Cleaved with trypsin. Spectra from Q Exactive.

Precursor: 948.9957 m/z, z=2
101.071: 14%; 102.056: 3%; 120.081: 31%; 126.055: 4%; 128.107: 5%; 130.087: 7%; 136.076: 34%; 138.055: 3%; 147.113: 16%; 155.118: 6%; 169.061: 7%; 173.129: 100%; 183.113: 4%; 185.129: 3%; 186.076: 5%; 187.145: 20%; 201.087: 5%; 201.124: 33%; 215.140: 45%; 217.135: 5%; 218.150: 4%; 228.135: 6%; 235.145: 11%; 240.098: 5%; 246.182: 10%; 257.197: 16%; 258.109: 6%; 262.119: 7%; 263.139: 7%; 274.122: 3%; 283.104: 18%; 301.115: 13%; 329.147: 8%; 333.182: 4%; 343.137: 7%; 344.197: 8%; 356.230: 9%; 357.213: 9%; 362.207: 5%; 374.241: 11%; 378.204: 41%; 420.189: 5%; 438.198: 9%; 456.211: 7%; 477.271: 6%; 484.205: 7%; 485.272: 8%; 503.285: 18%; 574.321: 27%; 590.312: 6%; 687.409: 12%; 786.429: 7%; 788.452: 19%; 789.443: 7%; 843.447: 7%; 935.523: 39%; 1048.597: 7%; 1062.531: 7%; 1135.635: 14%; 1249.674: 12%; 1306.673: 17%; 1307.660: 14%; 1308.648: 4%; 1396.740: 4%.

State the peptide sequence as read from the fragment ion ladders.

Precursor record: m/z 948.9957 | charge 2+ | neutral mass 1895.977 Da.

The y ladder begins at 19.018 (water plus a proton) and is read from the C-terminus:
y1 147.113: +128.095 = K
y2 246.182: +99.069 = V
y3 374.241: +128.059 = Q
y4 503.285: +129.044 = E
y5 574.321: +71.036 = A
y6 687.409: +113.088 = L/I
y7 788.452: +101.043 = T
y8 935.523: +147.071 = F
y9 1048.597: +113.074 = L/I
y10 1135.635: +87.038 = S
y11 1249.674: +114.039 = N
y12 1396.740: +147.066 = F
Difference between MH+ and the last y ion: 500.24 = residues not identified by this step

Together the steps give [500.24 Da]FNSLFTLAEQVK, with each open stretch written as its mass. L is written for L/I.

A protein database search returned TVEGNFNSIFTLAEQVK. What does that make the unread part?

500.24 Da is TVEGN, whose residues add up to 500.223.
Its calculated mass is 1895.963 Da, and the precursor gives 1895.977.

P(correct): 0.99
Fragment assignments: immonium Q = 101.071; immonium E = 102.056; immonium F = 120.081; y1-NH3 = 130.087; y1 = 147.113; a2 = 173.129; b2-H2O = 183.113; int(LA) = 185.129; int(TL-CO) = 187.145; int(AE) = 201.087; b2 = 201.124; int(TL) = 215.140; int(QV) = 228.135; int(EQ-H2O) = 240.098; y2 = 246.182; int(EQ) = 258.109; int(NF) = 262.119; int(EGN-H2O) = 283.104; int(EGN) = 301.115; int(AEQ) = 329.147; int(IFT-H2O) = 344.197; y3-H2O = 356.230; y3-NH3 = 357.213; int(IFT) = 362.207; y3 = 374.241; b5-NH3 = 484.205; y4-H2O = 485.272; y4 = 503.285; y5 = 574.321; y6 = 687.409; y7 = 788.452; y8 = 935.523; y9 = 1048.597; y10 = 1135.635; y11 = 1249.674; y12 = 1396.740